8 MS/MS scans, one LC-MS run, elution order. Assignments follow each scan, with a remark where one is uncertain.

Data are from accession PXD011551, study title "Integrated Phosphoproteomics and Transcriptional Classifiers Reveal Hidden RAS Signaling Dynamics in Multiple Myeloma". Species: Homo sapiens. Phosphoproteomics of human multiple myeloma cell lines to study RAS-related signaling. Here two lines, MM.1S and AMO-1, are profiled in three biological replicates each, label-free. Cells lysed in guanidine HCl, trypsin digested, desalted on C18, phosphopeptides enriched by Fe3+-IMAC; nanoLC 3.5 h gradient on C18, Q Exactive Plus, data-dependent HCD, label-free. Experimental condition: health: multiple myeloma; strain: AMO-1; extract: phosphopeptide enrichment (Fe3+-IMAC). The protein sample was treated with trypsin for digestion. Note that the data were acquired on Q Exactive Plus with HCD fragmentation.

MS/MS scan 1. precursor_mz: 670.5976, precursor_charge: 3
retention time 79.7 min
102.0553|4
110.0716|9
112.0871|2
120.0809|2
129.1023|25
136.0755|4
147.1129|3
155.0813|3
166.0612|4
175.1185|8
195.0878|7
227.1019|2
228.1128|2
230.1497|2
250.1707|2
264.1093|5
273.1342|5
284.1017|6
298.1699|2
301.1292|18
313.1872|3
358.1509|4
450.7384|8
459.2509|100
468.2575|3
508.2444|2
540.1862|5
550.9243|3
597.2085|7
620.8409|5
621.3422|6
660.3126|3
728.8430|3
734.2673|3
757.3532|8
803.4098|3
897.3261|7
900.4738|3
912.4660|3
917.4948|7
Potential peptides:
1. YHGHS(+79.97)MSDPGVS(+79.97)YRTR (confidence 50%)
2. YHGHSMS(+79.97)DPGVS(+79.97)YRTR (confidence 25%)
3. YHGHS(+79.97)MSDPGVSYRT(+79.97)R (confidence 10%)
Explained peaks for the leading candidate: y1 (175.12), y4^2 (298.17), y8^2 (508.24), b2 (301.13), b3 (358.15), y8-H3PO4 (917.49), y8-H3PO4^2 (459.25), b8-H3PO4 (897.33), a2 (273.13), internal PG (155.08), internal HG (195.09), immonium H (110.07), immonium R-NH3 (112.09), immonium Y (136.08)

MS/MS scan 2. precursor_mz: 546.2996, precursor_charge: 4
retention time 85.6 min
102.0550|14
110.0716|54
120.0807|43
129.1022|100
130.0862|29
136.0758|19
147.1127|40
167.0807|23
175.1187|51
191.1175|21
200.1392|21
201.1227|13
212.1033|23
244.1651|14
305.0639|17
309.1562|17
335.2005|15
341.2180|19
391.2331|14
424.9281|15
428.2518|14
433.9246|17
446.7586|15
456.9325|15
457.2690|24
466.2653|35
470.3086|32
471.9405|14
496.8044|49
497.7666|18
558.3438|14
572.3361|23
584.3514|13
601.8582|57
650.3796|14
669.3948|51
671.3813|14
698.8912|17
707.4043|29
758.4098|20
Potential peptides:
1. KKPSRNTYLPEVSYQFPK (confidence 65%)
Explained peaks: y1 (147.11), y2 (244.17), y3 (391.23), b2^2 (129.10), y1-NH3 (130.09), immonium E (102.06), immonium F (120.08), immonium Y (136.08)

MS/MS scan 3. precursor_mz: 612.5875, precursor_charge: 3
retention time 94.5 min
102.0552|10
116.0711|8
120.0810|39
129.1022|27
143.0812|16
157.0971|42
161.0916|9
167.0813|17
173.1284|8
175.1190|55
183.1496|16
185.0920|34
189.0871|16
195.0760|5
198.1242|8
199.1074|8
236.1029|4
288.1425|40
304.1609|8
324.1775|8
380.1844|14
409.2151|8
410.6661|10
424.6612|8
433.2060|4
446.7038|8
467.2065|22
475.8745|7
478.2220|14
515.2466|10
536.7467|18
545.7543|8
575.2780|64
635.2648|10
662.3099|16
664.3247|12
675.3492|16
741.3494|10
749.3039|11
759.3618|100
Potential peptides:
1. TSS(+79.97)KESS(+79.97)PIPSPTSDR (confidence 40%)
2. TSSKES(+79.97)S(+79.97)PIPSPTSDR (confidence 35%)
3. TSS(+79.97)KES(+79.97)SPIPSPTSDR (confidence 5%)
4. TS(+79.97)SKESS(+79.97)PIPSPTSDR (confidence 5%)
Organism: Homo sapiens
Explained peaks for the leading candidate: y1 (175.12), y4 (478.22), y5 (575.28), y5^2 (288.14), y6 (662.31), y7 (759.36), y7^2 (380.18), b2 (189.09), y7-H2O (741.35), b5-H3PO4 (515.25), a2 (161.09), internal PS-CO (157.10), internal PS-H2O (167.08), internal PS (185.09), internal PT (199.11), immonium E (102.06)

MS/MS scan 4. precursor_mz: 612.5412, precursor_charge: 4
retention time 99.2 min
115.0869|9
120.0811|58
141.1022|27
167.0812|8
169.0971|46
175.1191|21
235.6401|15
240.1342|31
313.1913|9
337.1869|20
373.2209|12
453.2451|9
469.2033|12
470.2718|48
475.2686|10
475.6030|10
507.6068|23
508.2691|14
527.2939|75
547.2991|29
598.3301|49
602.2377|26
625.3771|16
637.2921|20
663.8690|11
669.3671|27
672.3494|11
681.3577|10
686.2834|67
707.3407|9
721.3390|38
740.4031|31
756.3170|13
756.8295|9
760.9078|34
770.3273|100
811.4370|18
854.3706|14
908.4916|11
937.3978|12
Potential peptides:
1. YRQRS(+79.97)PS(+79.97)PAPAPAPAAAAGPPTR (confidence 90%)
Mods: phosphorylation on S5 and phosphorylation on S7
Theoretical neutral mass: 2446.1308 Da
Organism: Homo sapiens
Stretches of unproven order: Y1-A9, P10-A11, P12-A13, P21-T22
Explained peaks: y1 (175.12), y3 (373.22), y4 (470.27), y4^2 (235.64), y5 (527.29), y6 (598.33), y7 (669.37), y8 (740.40), y9 (811.44), y10 (908.49), b9^2 (602.24), b11^2 (686.28), b13^2 (770.33), b15^2 (854.37), y4-NH3 (453.25), b7-H3PO4 (937.40), b7-H3PO4^2 (469.20), b11-H3PO4^2 (637.29), b13-H3PO4^2 (721.34), internal PA-CO (141.10), internal PA (169.10), internal APA (240.13), internal PAPA (337.19)

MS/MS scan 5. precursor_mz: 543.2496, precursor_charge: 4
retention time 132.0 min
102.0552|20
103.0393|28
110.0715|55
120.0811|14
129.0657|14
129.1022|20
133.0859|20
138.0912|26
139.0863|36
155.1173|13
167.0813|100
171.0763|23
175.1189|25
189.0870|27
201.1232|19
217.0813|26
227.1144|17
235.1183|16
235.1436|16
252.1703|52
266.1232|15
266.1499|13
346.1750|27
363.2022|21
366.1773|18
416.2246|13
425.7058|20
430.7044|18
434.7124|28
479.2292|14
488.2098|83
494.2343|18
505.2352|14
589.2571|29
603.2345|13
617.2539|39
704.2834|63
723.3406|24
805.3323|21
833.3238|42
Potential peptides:
1. DLHQPSLS(+79.97)PASPHSQGFER (confidence 60%)
2. DLHQPSLSPAS(+79.97)PHSQGFER (confidence 15%)
3. DLHQPS(+79.97)LSPASPHSQGFER (confidence 15%)
Organism: Homo sapiens
Explained peaks for the leading candidate: y1 (175.12), y6 (723.34), y7^2 (430.70), y8^2 (479.23), b3 (366.18), b4 (494.23), a2 (201.12), immonium E (102.06), immonium H (110.07), immonium F (120.08)

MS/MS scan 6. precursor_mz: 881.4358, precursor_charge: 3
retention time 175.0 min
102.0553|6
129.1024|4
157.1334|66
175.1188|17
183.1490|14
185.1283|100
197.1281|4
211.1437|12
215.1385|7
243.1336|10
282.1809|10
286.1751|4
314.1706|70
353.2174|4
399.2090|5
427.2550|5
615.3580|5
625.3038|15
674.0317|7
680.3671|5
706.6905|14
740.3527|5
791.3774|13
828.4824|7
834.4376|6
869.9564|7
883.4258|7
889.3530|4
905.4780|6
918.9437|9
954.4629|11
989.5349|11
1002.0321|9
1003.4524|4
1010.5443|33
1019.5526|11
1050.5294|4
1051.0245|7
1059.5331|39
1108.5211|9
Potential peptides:
1. ALELPLAASSIPRPRT(+79.97)PS(+79.97)PESHR (confidence 65%)
2. ALELPLAAS(+79.97)SIPRPRTPS(+79.97)PESHR (confidence 15%)
3. ALELPLAASS(+79.97)IPRPRTPS(+79.97)PESHR (confidence 10%)
Organism: Homo sapiens
Explained peaks for the leading candidate: y1 (175.12), y3 (399.21), y5 (625.30), y7 (889.35), y17^2 (1003.45), y19^2 (1108.52), b2 (185.13), b3 (314.17), b4 (427.26), y7-H3PO4 (791.38), y15-H3PO4^2 (883.43), y16-H3PO4^2 (918.94), y17-H3PO4^2 (954.46), y19-H3PO4^2 (1059.53), b16-H3PO4^2 (828.48), a2 (157.13), a3 (286.18), internal LP-CO (183.15), internal LP (211.14), internal LE-CO (215.14), internal LE (243.13), internal PLA (282.18), internal PLAA (353.22), immonium E (102.06)

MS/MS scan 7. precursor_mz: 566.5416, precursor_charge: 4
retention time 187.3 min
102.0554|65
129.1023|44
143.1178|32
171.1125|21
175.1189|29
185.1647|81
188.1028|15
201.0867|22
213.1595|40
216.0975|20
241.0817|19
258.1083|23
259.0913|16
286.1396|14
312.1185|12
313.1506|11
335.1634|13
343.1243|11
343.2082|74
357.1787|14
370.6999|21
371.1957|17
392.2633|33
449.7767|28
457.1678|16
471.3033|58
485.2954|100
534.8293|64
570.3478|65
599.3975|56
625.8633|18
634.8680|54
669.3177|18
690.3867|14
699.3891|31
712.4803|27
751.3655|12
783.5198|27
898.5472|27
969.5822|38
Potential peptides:
1. VLNTGS(+79.97)DVEEAVADALKKPAR (confidence 70%)
2. VLNT(+79.97)GSDVEEAVADALKKPAR (confidence 25%)
Organism: Homo sapiens
Explained peaks for the leading candidate: y1 (175.12), y3 (343.21), y4 (471.30), y5 (599.40), y6 (712.48), y7 (783.52), y7^2 (392.26), y8 (898.55), y8^2 (449.78), y9 (969.58), y9^2 (485.30), y10^2 (534.83), y11^2 (570.35), y12^2 (634.87), y13^2 (699.39), b2 (213.16), y12-H2O^2 (625.86), y13-H2O^2 (690.39), b7-H3PO4 (669.32), a2 (185.16), internal AV-CO (143.12), internal AV (171.11), internal NT-CO (188.10), internal EA (201.09), internal NT (216.10), internal EE-H2O (241.08), internal ADA (258.11), internal EE (259.09), internal VAD (286.14), internal AVAD (357.18), immonium E (102.06)

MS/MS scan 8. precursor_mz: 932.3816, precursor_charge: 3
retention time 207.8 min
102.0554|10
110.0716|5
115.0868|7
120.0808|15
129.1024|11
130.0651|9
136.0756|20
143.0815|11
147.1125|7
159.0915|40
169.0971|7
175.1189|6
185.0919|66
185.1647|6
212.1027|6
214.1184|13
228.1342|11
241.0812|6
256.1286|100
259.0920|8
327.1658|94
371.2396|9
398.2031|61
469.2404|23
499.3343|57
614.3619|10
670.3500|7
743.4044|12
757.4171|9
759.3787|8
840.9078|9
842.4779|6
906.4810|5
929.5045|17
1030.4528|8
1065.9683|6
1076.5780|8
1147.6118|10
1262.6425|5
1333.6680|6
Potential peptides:
1. (+42.01)-AAAAAAAGDS(+79.97)DS(+79.97)WDADAFSVEDPVRK (confidence 99%)
Mods: acetylation on the N-terminus, phosphorylation on S10 and phosphorylation on S12
Theoretical neutral mass: 2794.1161 Da
Organism: Homo sapiens
Stretches of unproven order: A1-A2, A7-D14, P23-R25
Explained peaks: y1 (147.11), y4 (499.33), y5 (614.36), y6 (743.40), y7 (842.48), y8 (929.50), y9 (1076.58), y10 (1147.61), y11 (1262.64), y12 (1333.67), b2 (185.09), b3 (256.13), b4 (327.17), b5 (398.20), b6 (469.24), y1-H2O (129.10), a3 (228.13), internal AA-CO (115.09), internal AA (143.08), internal AAA (214.12), immonium E (102.06), immonium F (120.08), immonium W (159.09)